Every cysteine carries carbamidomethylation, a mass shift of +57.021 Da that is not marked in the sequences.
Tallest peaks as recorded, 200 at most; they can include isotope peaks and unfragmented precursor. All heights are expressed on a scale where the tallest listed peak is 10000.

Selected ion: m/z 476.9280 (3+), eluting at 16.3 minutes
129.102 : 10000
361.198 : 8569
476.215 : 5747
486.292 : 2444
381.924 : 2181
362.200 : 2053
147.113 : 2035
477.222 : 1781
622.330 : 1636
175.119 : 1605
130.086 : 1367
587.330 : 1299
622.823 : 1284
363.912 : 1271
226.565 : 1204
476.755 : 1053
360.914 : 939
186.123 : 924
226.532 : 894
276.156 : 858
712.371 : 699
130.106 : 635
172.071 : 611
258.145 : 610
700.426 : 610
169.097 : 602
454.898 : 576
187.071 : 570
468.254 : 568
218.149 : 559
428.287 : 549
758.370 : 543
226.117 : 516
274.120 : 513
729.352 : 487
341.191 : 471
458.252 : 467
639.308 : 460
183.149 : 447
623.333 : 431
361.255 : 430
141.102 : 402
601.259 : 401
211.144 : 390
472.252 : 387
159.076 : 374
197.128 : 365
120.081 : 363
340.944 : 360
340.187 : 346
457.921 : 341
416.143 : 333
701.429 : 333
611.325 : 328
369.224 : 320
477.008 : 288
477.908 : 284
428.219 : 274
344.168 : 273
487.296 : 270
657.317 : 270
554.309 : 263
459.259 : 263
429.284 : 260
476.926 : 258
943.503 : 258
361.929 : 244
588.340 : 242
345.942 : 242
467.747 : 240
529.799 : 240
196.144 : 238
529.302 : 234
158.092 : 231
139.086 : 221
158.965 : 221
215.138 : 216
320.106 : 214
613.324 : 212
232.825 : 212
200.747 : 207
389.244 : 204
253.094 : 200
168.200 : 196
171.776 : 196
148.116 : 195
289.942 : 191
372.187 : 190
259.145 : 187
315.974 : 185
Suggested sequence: GKGENDKLTPLEK [almost certain]
Modifications: none | Formula: C61H105N17O22 | Mass error: +0.1 ppm | Intensity explained: 37% | Bond coverage: 9 of 12 | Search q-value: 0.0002 | From protein: Mitochondrial carrier (FOMPIDRAFT_1022082, S8EKP4) | Residues: 198-210 | Precursor neutral mass: 1427.762 Da | Order not shown by the fragments: G3-E4, N5-D6, L8-T9
Interpreted peaks:
129.102 y1-18
486.292 y4
147.113 y1
622.330 y11^2
130.086 y1-17
186.123 b2
276.156 y2
130.106 y1-18 13C
258.145 y2-18
700.426 y6
169.097 b2-17
226.117 b3-17
729.352 b7
458.252 y12^3 13C
601.259 b6
472.252 b9^2
340.187 int PLE
457.921 y12^3
416.143 int GEND
701.429 y6 13C
487.296 y4 13C
476.926 p^3
529.799 y9^2 13C
529.302 y9^2
613.324 y11-18^2
389.244 y3
148.116 y1 13C
372.187 b4

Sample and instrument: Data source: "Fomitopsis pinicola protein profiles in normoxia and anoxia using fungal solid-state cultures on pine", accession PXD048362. Organism(s): Fomitopsis pinicola. Protein cleavage by trypsin. Instrument used: Orbitrap Exploris 480.